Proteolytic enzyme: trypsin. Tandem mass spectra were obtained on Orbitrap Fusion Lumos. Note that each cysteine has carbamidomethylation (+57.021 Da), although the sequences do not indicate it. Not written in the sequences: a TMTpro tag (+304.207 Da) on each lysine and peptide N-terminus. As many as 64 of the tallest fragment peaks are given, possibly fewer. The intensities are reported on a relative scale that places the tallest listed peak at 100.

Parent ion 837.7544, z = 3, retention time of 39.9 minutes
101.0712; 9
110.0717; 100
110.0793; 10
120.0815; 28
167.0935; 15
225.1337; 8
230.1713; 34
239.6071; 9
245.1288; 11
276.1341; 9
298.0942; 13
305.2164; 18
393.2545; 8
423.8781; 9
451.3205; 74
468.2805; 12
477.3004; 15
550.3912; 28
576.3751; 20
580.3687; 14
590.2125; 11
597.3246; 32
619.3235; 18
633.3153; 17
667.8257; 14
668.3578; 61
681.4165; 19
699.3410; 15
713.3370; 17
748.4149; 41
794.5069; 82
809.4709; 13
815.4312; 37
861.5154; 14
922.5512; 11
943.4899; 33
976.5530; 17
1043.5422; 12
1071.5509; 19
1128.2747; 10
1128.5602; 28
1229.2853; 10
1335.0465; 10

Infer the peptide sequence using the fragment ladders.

A precursor at m/z 837.7544 with charge 3+ means a neutral mass of 2510.241 Da.

Here is the y series, read from the C-terminus and starting from water plus a proton (19.018):
y1 451.3205: +432.3027 = K(+304.21)
y2 550.3912: +99.0707 = V
y4 794.5069: +244.1157 = a gap, perhaps F + P, or L/I + M
From: last y ion; to: whole peptide (MH+); difference: 1716.74 = a stretch that the mass alone does not identify

The b ions, taken from the N-terminus, build up from a proton (1.007):
b1 468.2805: +467.2732 = Y with the terminal +304.21
b2 597.3246: +129.0441 = E
b3 668.3578: +71.0332 = A
b4 815.4312: +147.0734 = F
b5 943.4899: +128.0587 = Q
b6 1071.5509: +128.0610 = Q
b7 1128.5602: +57.0093 = G

Between the cleavages of b 1128.5602 and y 794.5069, by the precursor mass: 589.19 = a stretch that the mass alone does not identify

What the steps support is YEAFQQG(589.19 Da)(244.1157 Da)VK; they leave the rest open.

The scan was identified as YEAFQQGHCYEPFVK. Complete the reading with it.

The gap of 589.19 is HC(cam)YE, calculated 589.195.
The gap of 244.1157 is PF, calculated 244.121.
Calculated mass 2510.255 Da; observed 2510.241 Da.

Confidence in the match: 90%
Ion assignments:
mz,ion
101.0712,imm(Q)
110.0717,imm(H)
120.0815,imm(F)
245.1288,internal PF
276.1341,internal FQ
305.2164,cleaved tag
451.3205,y1
468.2805,b1
550.3912,y2
597.3246,b2
633.3153,b8++
668.3578,b3
713.3370,b9++
794.5069,y4
815.4312,b4
943.4899,b5
1071.5509,b6
1128.5602,b7
Further peaks fit a co-eluting peptide: TAVGDLNQNEEILQTEK, charge 3, m/z 837.46; its peaks: b2 477.3004, b3 576.3751, y2 580.3687, y3 681.4165, b5 748.4149, y4 809.4709